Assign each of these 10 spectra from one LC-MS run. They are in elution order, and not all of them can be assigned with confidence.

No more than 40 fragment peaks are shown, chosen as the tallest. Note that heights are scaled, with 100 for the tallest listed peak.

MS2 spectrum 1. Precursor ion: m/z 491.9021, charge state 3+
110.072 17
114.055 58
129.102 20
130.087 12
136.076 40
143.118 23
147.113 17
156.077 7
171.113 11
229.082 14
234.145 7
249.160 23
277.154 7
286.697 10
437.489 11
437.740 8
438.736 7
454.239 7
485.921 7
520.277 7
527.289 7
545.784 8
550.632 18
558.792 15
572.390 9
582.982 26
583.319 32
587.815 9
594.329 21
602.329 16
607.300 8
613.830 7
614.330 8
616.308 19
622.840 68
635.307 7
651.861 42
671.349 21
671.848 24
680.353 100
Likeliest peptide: YLATASTMDHARH
Confidence: 65%
Alternatives: another sequence or form - 35%
Observed mass: 1472.684 Da
Identified fragments:
110.072 17 Imm-H
114.055 58 unassigned
129.102 20 unassigned
130.087 12 unassigned
136.076 40 Imm-Y
143.118 23 unassigned
147.113 17 unassigned
156.077 7 y1
171.113 11 unassigned
229.082 14 unassigned
234.145 7 unassigned
249.160 23 a2
277.154 7 b2
286.697 10 unassigned
437.489 11 unassigned
437.740 8 unassigned
438.736 7 unassigned
454.239 7 unassigned
485.921 7 unassigned
520.277 7 b5
527.289 7 unassigned
545.784 8 unassigned
550.632 18 unassigned
558.792 15 unassigned
572.390 9 unassigned
582.982 26 unassigned
583.319 32 unassigned
587.815 9 unassigned
594.329 21 unassigned
602.329 16 unassigned
607.300 8 unassigned
613.830 7 unassigned
614.330 8 unassigned
616.308 19 unassigned
622.840 68 unassigned
635.307 7 y5
651.861 42 unassigned
671.349 21 unassigned
671.848 24 unassigned
680.353 100 unassigned

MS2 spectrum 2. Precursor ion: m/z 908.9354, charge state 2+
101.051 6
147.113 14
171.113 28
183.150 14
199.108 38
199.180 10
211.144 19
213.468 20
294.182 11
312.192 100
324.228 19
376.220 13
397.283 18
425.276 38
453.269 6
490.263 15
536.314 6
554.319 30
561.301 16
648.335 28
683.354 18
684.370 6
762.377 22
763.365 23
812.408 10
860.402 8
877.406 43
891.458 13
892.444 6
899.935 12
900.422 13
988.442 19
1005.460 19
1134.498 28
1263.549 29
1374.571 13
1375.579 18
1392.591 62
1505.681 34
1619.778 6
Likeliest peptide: TPIIEEEQN[+0.9840]NSANTQK
Confidence: 70%
Alternatives: TPIIEEEQNN[+0.9840]SANTQK - 30%
The site of the modification is ambiguous.
Observed mass: 1815.856 Da
Identified fragments, assuming the first:
101.051 6 unassigned
147.113 14 y1
171.113 28 a2
183.150 14 internal PI-CO
199.108 38 b2
199.180 10 unassigned
211.144 19 internal PI
213.468 20 unassigned
294.182 11 b3-H2O
312.192 100 b3
324.228 19 internal PII
376.220 13 y3
397.283 18 a4
425.276 38 b4
453.269 6 internal PIIE
490.263 15 y4
536.314 6 b5-H2O
554.319 30 b5
561.301 16 y5
648.335 28 y6
683.354 18 b6
684.370 6 unassigned
762.377 22 y7
763.365 23 unassigned
812.408 10 b7
860.402 8 unassigned
877.406 43 y8
891.458 13 unassigned
892.444 6 unassigned
899.935 12 prec-H2O++
900.422 13 prec-NH3++
988.442 19 y9-NH3
1005.460 19 y9
1134.498 28 y10
1263.549 29 y11
1374.571 13 y12-H2O
1375.579 18 y12-NH3
1392.591 62 y12
1505.681 34 y13
1619.778 6 unassigned

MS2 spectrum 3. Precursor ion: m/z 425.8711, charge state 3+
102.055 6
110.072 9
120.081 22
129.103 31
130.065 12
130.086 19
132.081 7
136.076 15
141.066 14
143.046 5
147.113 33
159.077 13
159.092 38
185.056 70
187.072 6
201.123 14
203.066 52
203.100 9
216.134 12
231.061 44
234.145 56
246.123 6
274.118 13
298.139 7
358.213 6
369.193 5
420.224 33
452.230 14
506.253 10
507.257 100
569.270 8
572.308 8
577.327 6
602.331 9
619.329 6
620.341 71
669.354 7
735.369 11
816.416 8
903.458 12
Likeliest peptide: ADWSSLSRD[-18.0106]EK
Confidence: 20%
Alternatives: ADWSSLSRDE[-18.0106]K - 5%; ADWSSLS[-18.0106]RDEK - 5%; ADWSS[-18.0106]LSRDEK - 5%; another sequence or form - 65%
The site of the modification is ambiguous.
Observed mass: 1274.591 Da
Identified fragments, assuming the first:
102.055 6 Imm-E
110.072 9 unassigned
120.081 22 unassigned
129.103 31 y1-H2O
130.065 12 unassigned
130.086 19 y1-NH3
132.081 7 unassigned
136.076 15 unassigned
141.066 14 unassigned
143.046 5 unassigned
147.113 33 y1
159.077 13 a2
159.092 38 Imm-W
185.056 70 unassigned
187.072 6 b2
201.123 14 unassigned
203.066 52 unassigned
203.100 9 unassigned
216.134 12 unassigned
231.061 44 unassigned
234.145 56 unassigned
246.123 6 unassigned
274.118 13 unassigned
298.139 7 unassigned
358.213 6 unassigned
369.193 5 unassigned
420.224 33 unassigned
452.230 14 y8++
506.253 10 unassigned
507.257 100 unassigned
569.270 8 unassigned
572.308 8 unassigned
577.327 6 unassigned
602.331 9 unassigned
619.329 6 unassigned
620.341 71 unassigned
669.354 7 unassigned
735.369 11 unassigned
816.416 8 y7
903.458 12 y8

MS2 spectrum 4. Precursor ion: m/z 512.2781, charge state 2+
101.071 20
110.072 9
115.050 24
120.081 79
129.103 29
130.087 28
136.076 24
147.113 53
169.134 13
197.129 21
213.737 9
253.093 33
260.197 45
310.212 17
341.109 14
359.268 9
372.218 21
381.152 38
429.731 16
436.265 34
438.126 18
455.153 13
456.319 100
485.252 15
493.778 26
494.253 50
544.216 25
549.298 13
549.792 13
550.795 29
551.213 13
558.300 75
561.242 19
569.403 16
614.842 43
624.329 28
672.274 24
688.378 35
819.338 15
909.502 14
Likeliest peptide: GGQDN[-17.0265]IPVLK
Confidence: 45%
Alternatives: GGQ[-17.0265]DNIPVLK - 30%; another sequence or form - 25%
The site of the modification is ambiguous.
Observed mass: 1022.542 Da
Identified fragments, assuming the first:
101.071 20 Imm-Q
110.072 9 unassigned
115.050 24 b2
120.081 79 unassigned
129.103 29 y1-H2O
130.087 28 y1-NH3
136.076 24 unassigned
147.113 53 y1
169.134 13 unassigned
197.129 21 unassigned
213.737 9 unassigned
253.093 33 unassigned
260.197 45 y2
310.212 17 internal IPV
341.109 14 b4-NH3
359.268 9 y3
372.218 21 unassigned
381.152 38 unassigned
429.731 16 unassigned
436.265 34 unassigned
438.126 18 b5-NH3
455.153 13 b5
456.319 100 y4
485.252 15 unassigned
493.778 26 unassigned
494.253 50 unassigned
544.216 25 unassigned
549.298 13 unassigned
549.792 13 unassigned
550.795 29 unassigned
551.213 13 b6-NH3
558.300 75 unassigned
561.242 19 unassigned
569.403 16 y5
614.842 43 unassigned
624.329 28 unassigned
672.274 24 unassigned
688.378 35 unassigned
819.338 15 unassigned
909.502 14 y8

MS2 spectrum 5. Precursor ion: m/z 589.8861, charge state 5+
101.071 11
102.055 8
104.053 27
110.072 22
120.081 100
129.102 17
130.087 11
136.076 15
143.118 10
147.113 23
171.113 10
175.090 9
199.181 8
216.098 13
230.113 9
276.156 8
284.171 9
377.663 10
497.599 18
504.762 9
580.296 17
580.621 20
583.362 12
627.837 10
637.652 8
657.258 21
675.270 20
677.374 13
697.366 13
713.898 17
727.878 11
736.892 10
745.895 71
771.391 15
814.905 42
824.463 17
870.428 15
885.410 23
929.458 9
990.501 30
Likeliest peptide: FHDTSSPLMATQSSAETHWAVRVEEK isolated at M+1
Confidence: 90%
Mods: none
Observed mass: 2944.394 Da (M+1 peak)
Identified fragments:
101.071 11 Imm-Q
102.055 8 Imm-E
104.053 27 Imm-M
110.072 22 Imm-H
120.081 100 Imm-F
129.102 17 y1-H2O
130.087 11 y1-NH3
136.076 15 unassigned
143.118 10 internal AV-CO
147.113 23 y1
171.113 10 internal AV
175.090 9 unassigned
199.181 8 unassigned
216.098 13 internal QS
230.113 9 internal TQ
276.156 8 y2
284.171 9 unassigned
377.663 10 b7-H2O++
497.599 18 unassigned
504.762 9 unassigned
580.296 17 unassigned
580.621 20 unassigned
583.362 12 unassigned
627.837 10 y10++
637.652 8 unassigned
657.258 21 b6-H2O
675.270 20 b6
677.374 13 unassigned
697.366 13 unassigned
713.898 17 unassigned
727.878 11 y12++
736.892 10 unassigned
745.895 71 unassigned
771.391 15 y13++
814.905 42 y14++
824.463 17 unassigned
870.428 15 y15-NH3++
885.410 23 b8
929.458 9 y16++
990.501 30 unassigned

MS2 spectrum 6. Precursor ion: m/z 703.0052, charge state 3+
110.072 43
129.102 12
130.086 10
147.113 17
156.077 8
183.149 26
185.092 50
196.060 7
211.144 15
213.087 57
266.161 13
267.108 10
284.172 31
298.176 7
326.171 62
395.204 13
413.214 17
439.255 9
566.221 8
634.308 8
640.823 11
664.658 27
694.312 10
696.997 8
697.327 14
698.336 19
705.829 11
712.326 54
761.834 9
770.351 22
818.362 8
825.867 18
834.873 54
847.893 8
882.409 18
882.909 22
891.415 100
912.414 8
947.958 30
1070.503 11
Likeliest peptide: DPIIEERHGGYQPSDEHK
Confidence: 90%
Mods: none
Observed mass: 2105.994 Da
Identified fragments:
110.072 43 Imm-H
129.102 12 y1-H2O
130.086 10 y1-NH3
147.113 17 y1
156.077 8 unassigned
183.149 26 internal PI-CO
185.092 50 a2
196.060 7 unassigned
211.144 15 internal PI
213.087 57 b2
266.161 13 y2-H2O
267.108 10 internal EH
284.172 31 y2
298.176 7 a3
326.171 62 b3
395.204 13 y3-H2O
413.214 17 y3
439.255 9 b4
566.221 8 internal PSDEH
634.308 8 b11++
640.823 11 unassigned
664.658 27 y17+++
694.312 10 y6-H2O
696.997 8 prec-H2O+++
697.327 14 prec-H2O+++ M+1
698.336 19 b12++
705.829 11 y12++
712.326 54 y6
761.834 9 y13-NH3++
770.351 22 y13++
818.362 8 unassigned
825.867 18 y14-H2O++
834.873 54 y14++
847.893 8 b15++
882.409 18 y15-H2O++
882.909 22 y15-NH3++
891.415 100 y15++
912.414 8 b16++
947.958 30 y16++
1070.503 11 unassigned

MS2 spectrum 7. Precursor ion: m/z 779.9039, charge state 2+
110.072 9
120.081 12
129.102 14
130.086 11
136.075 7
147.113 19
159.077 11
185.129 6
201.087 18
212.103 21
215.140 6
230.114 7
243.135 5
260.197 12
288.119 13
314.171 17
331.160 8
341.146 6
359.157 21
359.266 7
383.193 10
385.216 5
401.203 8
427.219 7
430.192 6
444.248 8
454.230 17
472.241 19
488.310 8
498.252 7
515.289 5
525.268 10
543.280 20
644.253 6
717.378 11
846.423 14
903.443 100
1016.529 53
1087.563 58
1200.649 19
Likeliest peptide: ASAELALGENN[+0.9840]EVLK
Confidence: 65%
Alternatives: ASAELALGEN[+0.9840]NEVLK - 30%
The site of the modification is ambiguous.
Observed mass: 1557.793 Da
Identified fragments, assuming the first:
110.072 9 unassigned
120.081 12 unassigned
129.102 14 y1-H2O
130.086 11 y1-NH3
136.075 7 unassigned
147.113 19 y1
159.077 11 b2
185.129 6 internal LA
201.087 18 internal AE
212.103 21 b3-H2O
215.140 6 internal EL-CO
230.114 7 b3
243.135 5 internal EL
260.197 12 y2
288.119 13 internal SAE
314.171 17 internal AEL
331.160 8 a4
341.146 6 b4-H2O
359.157 21 b4
359.266 7 y3
383.193 10 unassigned
385.216 5 unassigned
401.203 8 internal SAEL
427.219 7 unassigned
430.192 6 unassigned
444.248 8 a5
454.230 17 b5-H2O
472.241 19 b5
488.310 8 y4
498.252 7 unassigned
515.289 5 unassigned
525.268 10 b6-H2O
543.280 20 b6
644.253 6 unassigned
717.378 11 y6
846.423 14 y7
903.443 100 y8
1016.529 53 y9
1087.563 58 y10
1200.649 19 y11

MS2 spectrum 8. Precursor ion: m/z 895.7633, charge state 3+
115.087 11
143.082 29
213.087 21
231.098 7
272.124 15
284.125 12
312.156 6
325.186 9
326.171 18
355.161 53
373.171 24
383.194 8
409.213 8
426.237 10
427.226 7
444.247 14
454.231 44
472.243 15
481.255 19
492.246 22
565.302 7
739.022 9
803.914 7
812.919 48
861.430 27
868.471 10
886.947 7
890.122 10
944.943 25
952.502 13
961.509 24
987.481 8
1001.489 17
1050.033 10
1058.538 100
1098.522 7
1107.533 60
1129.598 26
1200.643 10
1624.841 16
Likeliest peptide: AAETVPDLPS[+79.9663]PPTEAPAPASNTSTRK
Confidence: 85%
Alternatives: another sequence or form - 15%
Mods: phosphorylation on S10
Observed mass: 2684.268 Da
Identified fragments:
115.087 11 a2
143.082 29 b2
213.087 21 internal PD
231.098 7 internal ET
272.124 15 b3
284.125 12 unassigned
312.156 6 internal VPD
325.186 9 unassigned
326.171 18 internal PDL
355.161 53 b4-H2O
373.171 24 b4
383.194 8 unassigned
409.213 8 unassigned
426.237 10 unassigned
427.226 7 unassigned
444.247 14 a5
454.231 44 b5-H2O
472.243 15 b5
481.255 19 y9++
492.246 22 unassigned
565.302 7 y11++
739.022 9 unassigned
803.914 7 y16-H2O++
812.919 48 y16++
861.430 27 unassigned
868.471 10 unassigned
886.947 7 unassigned
890.122 10 unassigned
944.943 25 y18++
952.502 13 y19-H3PO4++
961.509 24 y9
987.481 8 unassigned
1001.489 17 y19++
1050.033 10 unassigned
1058.538 100 y21-H3PO4++
1098.522 7 y21-H2O++
1107.533 60 y21++
1129.598 26 y11
1200.643 10 y12
1624.841 16 y16

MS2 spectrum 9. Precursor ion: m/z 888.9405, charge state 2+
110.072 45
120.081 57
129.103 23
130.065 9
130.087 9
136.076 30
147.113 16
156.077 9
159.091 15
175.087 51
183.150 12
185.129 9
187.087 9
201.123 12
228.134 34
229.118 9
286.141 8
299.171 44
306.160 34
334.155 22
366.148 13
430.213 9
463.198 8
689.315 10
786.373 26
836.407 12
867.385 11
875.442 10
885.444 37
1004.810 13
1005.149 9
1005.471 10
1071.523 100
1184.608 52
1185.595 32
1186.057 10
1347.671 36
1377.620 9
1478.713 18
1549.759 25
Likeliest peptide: VQAMYIWVD[-18.0106]GTGEGLR
Confidence: 20%
Alternatives: VQAMYIWVDGT[-18.0106]GEGLR - 10%; VQAMYIWVDGTGE[-18.0106]GLR - 5%; another sequence or form - 65%
The site of the modification is ambiguous.
Observed mass: 1775.866 Da
Identified fragments, assuming the first:
110.072 45 unassigned
120.081 57 unassigned
129.103 23 unassigned
130.065 9 unassigned
130.087 9 unassigned
136.076 30 Imm-Y
147.113 16 unassigned
156.077 9 unassigned
159.091 15 Imm-W
175.087 51 unassigned
183.150 12 unassigned
185.129 9 unassigned
187.087 9 unassigned
201.123 12 unassigned
228.134 34 b2
229.118 9 unassigned
286.141 8 unassigned
299.171 44 b3
306.160 34 unassigned
334.155 22 unassigned
366.148 13 internal AMY
430.213 9 b4
463.198 8 unassigned
689.315 10 unassigned
786.373 26 y8
836.407 12 unassigned
867.385 11 unassigned
875.442 10 unassigned
885.444 37 y9
1004.810 13 unassigned
1005.149 9 unassigned
1005.471 10 unassigned
1071.523 100 y10
1184.608 52 y11
1185.595 32 unassigned
1186.057 10 unassigned
1347.671 36 y12
1377.620 9 unassigned
1478.713 18 y13
1549.759 25 y14

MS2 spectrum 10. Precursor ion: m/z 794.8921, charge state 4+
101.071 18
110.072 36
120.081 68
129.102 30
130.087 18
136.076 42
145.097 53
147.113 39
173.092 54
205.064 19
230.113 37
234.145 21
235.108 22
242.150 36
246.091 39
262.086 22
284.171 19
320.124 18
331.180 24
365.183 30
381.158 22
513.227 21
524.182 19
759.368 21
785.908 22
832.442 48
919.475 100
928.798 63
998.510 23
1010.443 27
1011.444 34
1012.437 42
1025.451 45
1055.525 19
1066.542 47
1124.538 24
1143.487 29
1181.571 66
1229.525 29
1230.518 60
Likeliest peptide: TAGYPNVNIHN[+0.9840]FTTSWRDGMAFNALIHK
Confidence: 25%
Alternatives: TAGYPNVNIHNFTTSWRDGMAFN[+0.9840]ALIHK - 15%; another sequence or form - 60%
The site of the modification is ambiguous.
Observed mass: 3175.539 Da
Identified fragments, assuming the first:
101.071 18 unassigned
110.072 36 Imm-H
120.081 68 Imm-F
129.102 30 y1-H2O
130.087 18 y1-NH3
136.076 42 Imm-Y
145.097 53 a2
147.113 39 y1
173.092 54 b2
205.064 19 unassigned
230.113 37 b3
234.145 21 unassigned
235.108 22 unassigned
242.150 36 unassigned
246.091 39 unassigned
262.086 22 unassigned
284.171 19 y2
320.124 18 unassigned
331.180 24 unassigned
365.183 30 unassigned
381.158 22 unassigned
513.227 21 unassigned
524.182 19 unassigned
759.368 21 unassigned
785.908 22 unassigned
832.442 48 unassigned
919.475 100 unassigned
928.798 63 y24+++
998.510 23 unassigned
1010.443 27 unassigned
1011.444 34 unassigned
1012.437 42 unassigned
1025.451 45 unassigned
1055.525 19 y18++
1066.542 47 unassigned
1124.538 24 unassigned
1143.487 29 unassigned
1181.571 66 unassigned
1229.525 29 unassigned
1230.518 60 unassigned

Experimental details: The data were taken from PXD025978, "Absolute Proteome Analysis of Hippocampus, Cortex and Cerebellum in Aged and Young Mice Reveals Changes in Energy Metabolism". organism=Mus musculus. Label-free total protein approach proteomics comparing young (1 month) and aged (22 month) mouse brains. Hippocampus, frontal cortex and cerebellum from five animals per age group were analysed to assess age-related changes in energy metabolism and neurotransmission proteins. Recorded for this sample: strain: C57BL/10J; extract: SDS lysate, MED FASP LysC and trypsin digest. Proteolysis: trypsin. These are HCD spectra acquired on Q Exactive HF.